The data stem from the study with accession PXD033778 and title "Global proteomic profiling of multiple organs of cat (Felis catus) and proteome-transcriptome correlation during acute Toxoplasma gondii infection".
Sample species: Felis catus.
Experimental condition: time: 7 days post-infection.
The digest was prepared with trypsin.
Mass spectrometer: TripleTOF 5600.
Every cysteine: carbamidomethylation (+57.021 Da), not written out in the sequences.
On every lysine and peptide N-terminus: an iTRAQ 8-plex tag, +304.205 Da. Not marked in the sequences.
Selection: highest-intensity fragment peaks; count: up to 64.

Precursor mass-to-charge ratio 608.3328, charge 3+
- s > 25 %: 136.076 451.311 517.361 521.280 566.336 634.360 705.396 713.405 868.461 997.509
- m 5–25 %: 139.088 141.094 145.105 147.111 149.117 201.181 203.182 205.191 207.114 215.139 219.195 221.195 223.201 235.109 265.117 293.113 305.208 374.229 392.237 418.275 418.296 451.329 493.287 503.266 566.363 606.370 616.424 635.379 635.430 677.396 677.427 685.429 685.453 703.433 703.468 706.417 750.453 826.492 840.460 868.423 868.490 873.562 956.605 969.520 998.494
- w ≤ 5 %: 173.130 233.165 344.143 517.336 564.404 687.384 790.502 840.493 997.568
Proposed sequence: SELAYEIFDK [0.99]
PTMs: only the fixed ones; Taxon: Felis catus; Precursor neutral mass: 1821.977 Da; Residues whose order the peaks leave open: none
Matched peaks:
705.396,b4
634.360,b3
521.280,b2
136.076,immonium Y
451.311,y1
997.509,b6
713.405,y3
868.461,b5
566.336,y2
305.208,cleaved tag
392.237,b1
606.370,a3
840.460,a5
493.287,a2
826.492,y4
503.266,b2-H2O
687.384,b4-H2O